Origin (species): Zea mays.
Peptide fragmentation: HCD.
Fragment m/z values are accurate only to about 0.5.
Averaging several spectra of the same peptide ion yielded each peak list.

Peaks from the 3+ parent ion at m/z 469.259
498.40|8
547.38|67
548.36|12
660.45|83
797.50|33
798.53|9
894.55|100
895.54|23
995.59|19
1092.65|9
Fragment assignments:
547.38,y5
660.45,y6 +L
797.50,y7 +H
894.55,y8 +P
995.59,y9 +T
498.40,y9^2
1092.65,y10 +P
548.36,y5 iso1
798.53,y7 iso1
895.54,y8 iso1
Candidate: VLTPTPHLSMGPR 0.99
Mods: none; Calculated mass: 1404.7548 Da; Order not fixed by the main ion series: V1-T3, S9-R13